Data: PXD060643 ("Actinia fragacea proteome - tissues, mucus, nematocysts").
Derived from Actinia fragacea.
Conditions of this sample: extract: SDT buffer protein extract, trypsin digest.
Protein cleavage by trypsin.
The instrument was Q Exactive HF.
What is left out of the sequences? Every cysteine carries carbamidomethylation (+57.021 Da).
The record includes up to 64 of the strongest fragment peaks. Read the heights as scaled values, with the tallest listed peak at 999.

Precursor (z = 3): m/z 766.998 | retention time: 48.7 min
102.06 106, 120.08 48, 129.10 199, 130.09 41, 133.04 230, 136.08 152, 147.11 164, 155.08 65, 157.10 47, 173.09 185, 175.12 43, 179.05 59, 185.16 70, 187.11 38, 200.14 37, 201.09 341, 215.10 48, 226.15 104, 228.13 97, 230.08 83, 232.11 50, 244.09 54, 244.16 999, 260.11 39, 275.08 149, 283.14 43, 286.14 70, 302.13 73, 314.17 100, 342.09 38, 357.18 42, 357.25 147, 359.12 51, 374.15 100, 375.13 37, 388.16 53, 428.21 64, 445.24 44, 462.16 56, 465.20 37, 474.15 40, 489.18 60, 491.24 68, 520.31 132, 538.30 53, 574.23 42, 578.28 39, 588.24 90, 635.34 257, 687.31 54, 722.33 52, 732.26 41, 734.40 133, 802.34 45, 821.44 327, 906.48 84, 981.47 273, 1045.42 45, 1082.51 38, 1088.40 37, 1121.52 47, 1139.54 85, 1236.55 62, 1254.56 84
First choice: AEINCVDNEDGTCSVDYLPK (secure, 99%)
Modified residues: only the fixed ones
Chemical formula: C94H147N25O38S2
Bonds covered: 17 of 19
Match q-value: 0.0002
Protein: Filamin-A-like (LOC116305872, A0A6P8IWE9)
Order taken from the database: A1-E2, N8-E9
Peaks accounted for: 147.11 y(1), 244.16 y(2), 357.25 y(3), 520.31 y(4), 635.34 y(5), 734.40 y(6), 821.44 y(7), 981.47 y(8), 491.24 y(8)^2, 1082.51 y(9), 1139.54 y(10), 1254.56 y(11), 201.09 b(2), 314.17 b(3), 428.21 b(4), 588.24 b(5), 687.31 b(6), 802.34 b(7), 1045.42 b(9), 129.10 y(1)-H2O, 130.09 y(1)-NH3, 226.15 y(2)-H2O, 1121.52 y(10)-H2O, 1236.55 y(11)-H2O, 173.09 a(2), 187.11 int. SV, 200.14 int. IN-CO, 215.10 int. VD, 228.13 int. IN, 230.08 int. DN, 232.11 int. CV-CO, 244.09 int. NE, 260.11 int. CV, 275.08 int. NC, 302.13 int. SVD, 357.18 int. EIN, 359.12 int. DNE, 374.15 int. NCV, 375.13 int. CVD, 388.16 int. INC, 462.16 int. CSVD, 465.20 int. SVDY, 474.15 int. DNED, 489.18 int. NCVD, 102.06 imm(E), 133.04 imm(C(cam)), 136.08 imm(Y)